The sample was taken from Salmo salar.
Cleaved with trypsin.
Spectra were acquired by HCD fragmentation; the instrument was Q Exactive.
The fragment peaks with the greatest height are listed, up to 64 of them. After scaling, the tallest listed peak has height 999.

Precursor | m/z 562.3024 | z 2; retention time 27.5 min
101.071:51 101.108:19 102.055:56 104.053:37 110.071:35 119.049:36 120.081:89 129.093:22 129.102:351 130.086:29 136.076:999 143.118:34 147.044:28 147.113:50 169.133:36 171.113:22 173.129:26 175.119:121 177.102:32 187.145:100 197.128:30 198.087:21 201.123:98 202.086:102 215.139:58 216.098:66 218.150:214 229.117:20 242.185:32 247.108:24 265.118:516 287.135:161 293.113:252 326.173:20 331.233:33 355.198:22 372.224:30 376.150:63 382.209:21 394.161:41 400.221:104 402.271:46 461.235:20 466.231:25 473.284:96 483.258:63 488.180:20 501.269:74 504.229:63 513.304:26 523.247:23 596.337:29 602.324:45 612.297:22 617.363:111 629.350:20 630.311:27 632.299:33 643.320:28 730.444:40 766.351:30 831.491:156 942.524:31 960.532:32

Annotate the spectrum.
101.071 = immonium Q; 101.108 = immonium K; 102.055 = immonium E; 136.076 = immonium Y; 187.145 = int TI-CO; 197.128 = int TI-H2O; 198.087 = int SQ-H2O; 201.123 = y2-NH3; 215.139 = int TI; 216.098 = int SQ; 218.150 = y2; 242.185 = int IK; 265.118 = a2; 287.135 = int SQA; 293.113 = b2; 331.233 = y3; 376.150 = b3-H2O; 394.161 = b3; 400.221 = int ISQA; 402.271 = y4; 513.304 = y5-NH3; 617.363 = y6; 730.444 = y7; 831.491 = y8; 942.524 = y9-H2O; 960.532 = y9

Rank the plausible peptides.
YETISQAIKA
Reliability: confident

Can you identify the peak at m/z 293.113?
The ion observed at m/z 293.113 is b2. It represents the first 2 residues (YE), charge 1+.